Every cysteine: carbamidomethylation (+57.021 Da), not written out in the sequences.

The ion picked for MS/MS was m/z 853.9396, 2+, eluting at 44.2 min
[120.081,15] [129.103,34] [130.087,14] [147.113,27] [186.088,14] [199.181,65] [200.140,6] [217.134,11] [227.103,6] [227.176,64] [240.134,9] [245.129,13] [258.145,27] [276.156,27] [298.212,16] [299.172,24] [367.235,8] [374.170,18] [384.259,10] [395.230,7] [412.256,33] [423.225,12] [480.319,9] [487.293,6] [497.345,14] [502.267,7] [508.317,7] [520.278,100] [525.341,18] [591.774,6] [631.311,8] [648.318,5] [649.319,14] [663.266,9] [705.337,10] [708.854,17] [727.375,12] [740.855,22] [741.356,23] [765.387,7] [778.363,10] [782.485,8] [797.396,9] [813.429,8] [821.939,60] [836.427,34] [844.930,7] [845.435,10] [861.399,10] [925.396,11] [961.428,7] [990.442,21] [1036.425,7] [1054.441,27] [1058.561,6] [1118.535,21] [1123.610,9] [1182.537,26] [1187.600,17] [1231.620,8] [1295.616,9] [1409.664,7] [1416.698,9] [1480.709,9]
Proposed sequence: LLANLKEM(ox)EEPFEK
Match confidence: 0.99
Modifications: oxidation on M8; Chemical formula: C76H123N17O25S; Calculated monoisotopic mass: 1705.8597 Da; Error: +2.9 ppm; Explained intensity: 89%; Backbone bonds with an ion: 13 of 13; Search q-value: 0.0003; Protein match: Adenylosuccinate lyase (ADSL, P30566); Protein's organism: Homo sapiens; Neutral mass: 1705.865 Da
Assignments: {"520.278": "y4", "199.181": "a2", "227.176": "b2", "821.939": "precursor-CH4SO^2+", "129.103": "y1-H2O", "412.256": "b4", "276.156": "y2", "147.113": "y1", "258.145": "y2-H2O", "1054.441": "y8", "1182.537": "y9", "299.172": "int. LAN", "741.356": "y12^2+ isotope", "740.855": "y12^2+", "1118.535": "y9-CH4SO", "990.442": "y8-CH4SO", "374.170": "int. EPF", "525.341": "b5", "1187.600": "b10", "708.854": "y12-CH4SO^2+", "298.212": "b3", "120.081": "Imm-F", "186.088": "int. AN", "130.087": "y1-NH3", "649.319": "y5", "497.345": "a5", "245.129": "int. PF", "423.225": "y3", "217.134": "int. PF-CO", "925.396": "y7", "861.399": "y7-CH4SO", "778.363": "y6", "384.259": "a4", "845.435": "precursor-H2O^2+ isotope", "705.337": "y11^2+", "1480.709": "y12", "797.396": "y13^2+", "1416.698": "y12-CH4SO", "1295.616": "y10", "782.485": "b7", "631.311": "y5-H2O", "1231.620": "y10-CH4SO", "508.317": "b5-NH3", "395.230": "b4-NH3", "844.930": "precursor-H2O^2+", "1409.664": "y11", "502.267": "y4-H2O", "1036.425": "y8-H2O", "591.774": "y9^2+", "227.103": "int. EP", "1058.561": "b9", "648.318": "y10^2+"}

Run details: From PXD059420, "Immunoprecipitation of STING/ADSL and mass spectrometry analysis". Organism: Homo sapiens. Sample details: strain: BT-549; material: cells; genotype: Flag-STING expression; treatment: anti-Flag immunoprecipitation. Digestion of the proteins employed trypsin. Spectra from LTQ Orbitrap Elite, fragmentation method HCD.